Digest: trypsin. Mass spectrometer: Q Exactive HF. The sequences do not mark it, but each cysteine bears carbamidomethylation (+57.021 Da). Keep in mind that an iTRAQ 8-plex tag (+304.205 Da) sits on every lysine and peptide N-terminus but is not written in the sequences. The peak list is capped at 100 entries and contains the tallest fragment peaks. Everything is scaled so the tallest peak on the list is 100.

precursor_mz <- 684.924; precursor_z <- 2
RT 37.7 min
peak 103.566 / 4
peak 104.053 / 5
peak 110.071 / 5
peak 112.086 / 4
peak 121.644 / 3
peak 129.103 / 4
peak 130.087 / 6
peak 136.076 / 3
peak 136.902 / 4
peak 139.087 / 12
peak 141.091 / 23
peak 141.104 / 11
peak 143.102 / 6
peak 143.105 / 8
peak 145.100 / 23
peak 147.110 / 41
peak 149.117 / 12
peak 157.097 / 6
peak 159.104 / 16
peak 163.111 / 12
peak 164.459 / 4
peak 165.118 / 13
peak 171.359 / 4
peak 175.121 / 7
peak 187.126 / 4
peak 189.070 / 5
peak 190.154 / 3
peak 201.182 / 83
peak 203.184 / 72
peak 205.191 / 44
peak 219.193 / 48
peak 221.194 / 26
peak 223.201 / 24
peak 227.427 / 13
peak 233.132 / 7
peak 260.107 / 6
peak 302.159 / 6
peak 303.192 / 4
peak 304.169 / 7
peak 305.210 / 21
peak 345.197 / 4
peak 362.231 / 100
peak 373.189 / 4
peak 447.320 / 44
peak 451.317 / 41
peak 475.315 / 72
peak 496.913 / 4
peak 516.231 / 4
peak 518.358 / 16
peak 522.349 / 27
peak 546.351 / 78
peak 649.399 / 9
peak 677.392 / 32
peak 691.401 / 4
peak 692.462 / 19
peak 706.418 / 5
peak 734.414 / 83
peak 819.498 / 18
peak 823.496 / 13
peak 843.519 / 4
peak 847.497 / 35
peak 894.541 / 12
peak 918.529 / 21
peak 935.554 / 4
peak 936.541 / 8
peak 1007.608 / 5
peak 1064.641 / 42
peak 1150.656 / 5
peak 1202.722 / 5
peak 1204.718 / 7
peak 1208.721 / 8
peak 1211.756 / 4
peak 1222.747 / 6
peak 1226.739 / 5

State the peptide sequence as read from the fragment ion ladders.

Precursor neutral mass is 1367.833 Da (m/z 684.924, charge state 2+).

Starting from water plus a proton (19.018), the y series reads from the C-terminus:
y1 451.317: +432.299 = K(+304.21)
y2 522.349: +71.032 = A
y4 692.462: +170.113 = a gap that fits A + V, or G + L/I (order open)
y5 823.496: +131.034 = M
y6 894.541: +71.045 = A
y7 1007.608: +113.067 = L/I
Last y ion to whole peptide (MH+): 361.23 = G with the terminal +304.21

b ladder from the N-terminus, baseline proton = 1.007:
b1 362.231: +361.224 = G with the terminal +304.21
b2 475.315: +113.084 = L/I
b3 546.351: +71.036 = A
b4 677.392: +131.041 = M
b5 734.414: +57.022 = G
b6 847.497: +113.083 = L/I
b7 918.529: +71.032 = A
From the end of the b ladder to the whole peptide (MH+, less water): 432.30 = K(+304.21)

Answer: the peptide is GLAMGIAK, with calculated mass 1367.842 Da. The ladders do not distinguish L from I.

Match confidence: 99%
Peak assignments: imm. M = 104.053, int AMG = 260.107, tag ion = 305.210, b1 = 362.231, int LAMG = 373.189, a2 = 447.320, y1 = 451.317, b2 = 475.315, a3 = 518.358, y2 = 522.349, b3 = 546.351, a4 = 649.399, b4 = 677.392, y4 = 692.462, a5 = 706.418, b5 = 734.414, a6 = 819.498, y5 = 823.496, b6 = 847.497, y6 = 894.541, b7 = 918.529, y7 = 1007.608